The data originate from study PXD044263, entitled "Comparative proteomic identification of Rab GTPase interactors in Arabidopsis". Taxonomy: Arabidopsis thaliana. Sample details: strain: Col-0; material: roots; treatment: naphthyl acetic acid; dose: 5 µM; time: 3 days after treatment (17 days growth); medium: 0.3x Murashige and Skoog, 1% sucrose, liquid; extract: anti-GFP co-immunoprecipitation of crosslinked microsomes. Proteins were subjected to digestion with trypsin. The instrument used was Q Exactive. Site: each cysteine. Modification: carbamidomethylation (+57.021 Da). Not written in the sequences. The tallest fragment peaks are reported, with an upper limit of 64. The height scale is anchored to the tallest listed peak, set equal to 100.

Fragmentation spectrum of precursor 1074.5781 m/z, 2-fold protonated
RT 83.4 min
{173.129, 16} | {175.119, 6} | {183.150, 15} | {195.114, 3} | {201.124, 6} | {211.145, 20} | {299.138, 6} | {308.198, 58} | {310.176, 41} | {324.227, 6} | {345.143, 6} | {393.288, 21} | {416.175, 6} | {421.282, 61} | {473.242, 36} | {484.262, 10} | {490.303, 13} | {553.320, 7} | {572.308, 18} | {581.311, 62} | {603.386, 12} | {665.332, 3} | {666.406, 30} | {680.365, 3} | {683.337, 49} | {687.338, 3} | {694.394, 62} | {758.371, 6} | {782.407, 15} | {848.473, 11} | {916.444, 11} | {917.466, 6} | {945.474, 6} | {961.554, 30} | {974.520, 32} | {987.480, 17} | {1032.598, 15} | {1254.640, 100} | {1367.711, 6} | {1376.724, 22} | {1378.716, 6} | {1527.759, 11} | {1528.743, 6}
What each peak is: y2 (310.176), y3 (473.242), y4 (572.308), y5 (687.338), y6 (758.371), y8 (916.444), y9 (987.480), y12 (1254.640), y13 (1367.711), y14 (1527.759), y18^2+ (974.520), b2 (201.124), b5-H2O (490.303), b6-H2O (603.386), a2 (173.129), internal PPL (308.198), internal PLI (324.227), internal GTAD (345.143), internal PPLI (421.282), internal PLIC (484.262), internal PPLIC (581.311), internal PPLICI (694.394)
Possible peptides:
1) TVPPLICIPGIAGTADVYYK (confident)
Elemental formula: C100H158N22O28S
Calculated mass: 2147.1337 Da
Precursor error: +3.7 ppm
Bonds covered: 11 of 19
Observed mass: 2147.142 Da